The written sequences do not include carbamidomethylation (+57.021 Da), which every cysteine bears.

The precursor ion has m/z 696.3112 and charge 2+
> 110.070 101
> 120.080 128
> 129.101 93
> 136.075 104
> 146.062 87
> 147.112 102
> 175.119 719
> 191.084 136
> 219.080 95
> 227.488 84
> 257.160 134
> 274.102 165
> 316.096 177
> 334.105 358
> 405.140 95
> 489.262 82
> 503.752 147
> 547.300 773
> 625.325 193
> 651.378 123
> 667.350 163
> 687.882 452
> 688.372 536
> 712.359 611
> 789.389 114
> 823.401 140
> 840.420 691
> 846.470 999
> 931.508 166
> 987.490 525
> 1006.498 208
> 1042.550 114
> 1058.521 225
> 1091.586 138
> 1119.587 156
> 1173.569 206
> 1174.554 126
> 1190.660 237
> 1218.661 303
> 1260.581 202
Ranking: {"MSDAFQSSSIYR": "fairly confident"}
Formula: C59H90N16O21S
Theoretical neutral mass: 1390.6187 Da
Explained intensity: 45%
Cleavages seen: 8 of 11
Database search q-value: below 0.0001
Taxon: Bos taurus
Observed mass: 1390.608 Da
Stretches of unproven order: S8-Y11
Peak labels:
Imm-F	120.08
Imm-Y	136.08
y(1)	175.12
a(2)	191.08
b(2)	219.08
internal SDA	274.10
b(3)-H2O	316.10
b(3)	334.11
b(4)	405.14
y(5)	625.33
y(6)	712.36
y(7)-NH3	823.40
y(7)	840.42
y(8)	987.49
y(9)	1058.52
y(11)	1260.58

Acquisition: Organism of origin: Bos taurus. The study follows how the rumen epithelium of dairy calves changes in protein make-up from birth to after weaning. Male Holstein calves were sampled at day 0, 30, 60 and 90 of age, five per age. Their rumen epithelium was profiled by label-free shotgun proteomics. Recorded for this sample: strain: Holstein; material: rumen epithelium. Digestion of the proteins employed trypsin. Fragment spectra were generated by HCD and measured on Q Exactive HF.